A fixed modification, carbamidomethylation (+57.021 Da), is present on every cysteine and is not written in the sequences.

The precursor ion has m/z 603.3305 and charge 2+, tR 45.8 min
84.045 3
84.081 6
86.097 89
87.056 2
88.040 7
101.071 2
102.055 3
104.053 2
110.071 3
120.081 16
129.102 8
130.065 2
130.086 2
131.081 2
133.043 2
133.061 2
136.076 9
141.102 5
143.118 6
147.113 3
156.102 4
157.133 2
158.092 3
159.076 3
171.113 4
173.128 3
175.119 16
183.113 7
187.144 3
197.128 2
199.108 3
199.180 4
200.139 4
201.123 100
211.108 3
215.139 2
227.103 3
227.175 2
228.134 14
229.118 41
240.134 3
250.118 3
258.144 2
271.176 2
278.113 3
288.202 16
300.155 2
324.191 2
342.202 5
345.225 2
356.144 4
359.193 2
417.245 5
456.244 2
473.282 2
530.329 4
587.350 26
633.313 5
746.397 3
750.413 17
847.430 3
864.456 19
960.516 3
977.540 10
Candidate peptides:
1. DILNYGLEIR - 99%
Molecular formula: C54H88N14O17
Mass error: +1.0 ppm
Intensity explained: 80%
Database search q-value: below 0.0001
Protein: Lipoprotein (VSAL_II0370, B6EQZ4)
Species: Aliivibrio salmonicida
Marked peaks: 84.045 = immonium E-H2O; 86.097 = immonium L/I; 87.056 = immonium N; 88.040 = a1; 102.055 = immonium E; 136.076 = immonium Y; 143.118 = internal-GL-CO; 158.092 = y1-NH3; 171.113 = internal-GL; 175.119 = y1; 199.180 = internal-IL-CO; 200.139 = internal-LN-CO; 201.123 = a2; 211.108 = b2-H2O; 227.175 = internal-IL; 228.134 = internal-LN; 229.118 = b2; 250.118 = internal-NY-CO; 271.176 = y2-NH3; 278.113 = internal-NY; 288.202 = y2; 300.155 = internal-GLE; 324.191 = b3-H2O; 342.202 = b3; 417.245 = y3; 456.244 = b4; 530.329 = y4; 587.350 = y5; 750.413 = y6; 847.430 = y7-NH3; 864.456 = y7; 960.516 = y8-NH3; 977.540 = y8

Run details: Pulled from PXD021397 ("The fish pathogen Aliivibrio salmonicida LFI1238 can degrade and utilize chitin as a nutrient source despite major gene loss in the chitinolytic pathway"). Derived from Aliivibrio salmonicida LFI1238. Sample conditions: strain: LFI1238; medium: minimal medium with 1% beta-chitin as sole carbon source; time: mid-exponential phase. Enzymatic digestion was performed using trypsin. Spectra were recorded on Q Exactive using HCD fragmentation.